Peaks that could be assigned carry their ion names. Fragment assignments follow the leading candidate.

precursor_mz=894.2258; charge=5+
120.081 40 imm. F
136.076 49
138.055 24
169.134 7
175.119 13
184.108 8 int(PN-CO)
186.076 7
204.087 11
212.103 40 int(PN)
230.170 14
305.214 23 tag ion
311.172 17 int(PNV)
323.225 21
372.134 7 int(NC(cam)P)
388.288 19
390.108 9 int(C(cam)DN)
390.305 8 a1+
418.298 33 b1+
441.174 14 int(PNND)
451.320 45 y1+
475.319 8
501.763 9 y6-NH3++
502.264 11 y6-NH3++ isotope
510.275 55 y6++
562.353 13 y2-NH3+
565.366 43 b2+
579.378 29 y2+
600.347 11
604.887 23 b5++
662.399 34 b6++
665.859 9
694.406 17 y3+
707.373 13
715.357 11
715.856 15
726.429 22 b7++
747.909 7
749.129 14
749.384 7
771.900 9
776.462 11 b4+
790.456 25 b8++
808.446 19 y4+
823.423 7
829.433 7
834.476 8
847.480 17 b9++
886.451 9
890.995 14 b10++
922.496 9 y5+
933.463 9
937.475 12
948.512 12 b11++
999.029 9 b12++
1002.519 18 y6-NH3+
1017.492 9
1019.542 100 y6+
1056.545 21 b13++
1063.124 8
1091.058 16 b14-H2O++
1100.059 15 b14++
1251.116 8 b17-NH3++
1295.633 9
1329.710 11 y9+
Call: (tmtpro)-LFPNK(tmtpro)DQQNSDTDSFGDAC(cam)DNC(cam)PNVPNNDQK(tmtpro)
Certainty: very strong, 99%
Lower-ranked matches: -
Mods: a TMTpro tag on the N-terminus, a TMTpro tag on K5, carbamidomethylation on C19, carbamidomethylation on C22 and a TMTpro tag on K31
Molecular formula: C168[13C]21H291N47[15N]6O67S2
Calculated mass: 4466.0961 Da
Explained intensity: 70%
Protein match: Thrombospondin-3 (THBS3, P49746)
Order not fixed by the main ion series: P3-N4, F15-C22, P23-V25

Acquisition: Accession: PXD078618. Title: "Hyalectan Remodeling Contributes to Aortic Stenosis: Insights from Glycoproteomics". The sample under study is from Homo sapiens. Sample conditions: material: aortic valve leaflet; extract: guanidine HCl extract, glycopeptide enriched (HILIC-Z); multiplexed groups: control valve, noncalcified and calcified regions of diseased valve, pooled reference. Digested with trypsin. Instrument used: Orbitrap Ascend. Fragmentation used: HCD.